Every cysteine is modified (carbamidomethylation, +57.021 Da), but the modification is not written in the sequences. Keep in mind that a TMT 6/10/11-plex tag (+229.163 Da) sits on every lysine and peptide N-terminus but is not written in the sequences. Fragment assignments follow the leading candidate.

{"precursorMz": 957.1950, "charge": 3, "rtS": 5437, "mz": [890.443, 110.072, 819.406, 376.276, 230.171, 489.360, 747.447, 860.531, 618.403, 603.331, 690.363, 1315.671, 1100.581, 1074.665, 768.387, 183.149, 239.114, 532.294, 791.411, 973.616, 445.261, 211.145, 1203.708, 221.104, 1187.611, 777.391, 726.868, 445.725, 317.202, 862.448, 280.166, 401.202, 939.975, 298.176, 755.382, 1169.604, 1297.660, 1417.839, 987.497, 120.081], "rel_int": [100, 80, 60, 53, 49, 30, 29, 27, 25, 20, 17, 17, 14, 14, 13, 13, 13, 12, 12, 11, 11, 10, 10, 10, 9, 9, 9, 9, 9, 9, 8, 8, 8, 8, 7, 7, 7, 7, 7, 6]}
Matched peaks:
110.072 imm H
183.149 internal-PL-CO
211.145 internal-PL
221.104 internal-HT-H2O
230.171 tag ion
239.114 internal-HT
280.166 internal-PLS-H2O
298.176 internal-PLS
317.202 b1
376.276 y1
445.261 b2
489.360 y2
532.294 b3
603.331 b4
618.403 y3
690.363 b5
726.868 b12++
747.447 y4
768.387 b13-H2O++
777.391 b13++
791.411 a6
819.406 b6
860.531 y5
862.448 a7
890.443 b7
939.975 b16-H2O++
973.616 y6
987.497 b8
1074.665 y7
1100.581 b9
1169.604 b10-H2O
1187.611 b10
1203.708 y8
1297.660 b11-H2O
1315.671 b11
1417.839 y10
Putative peptide: SQSASEAPLSQHTLETLLEEIK
How sure: confident
Modifications: only the fixed ones
Error: +5.1 ppm
Cleavages seen: 21 of 21
Organism: Mus musculus

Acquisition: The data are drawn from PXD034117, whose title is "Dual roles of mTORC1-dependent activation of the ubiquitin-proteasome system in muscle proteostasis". Sampled organism(s): Mus musculus. Sample conditions: material: skeletal muscle. Cleaved with trypsin. Recorded on Q Exactive HF.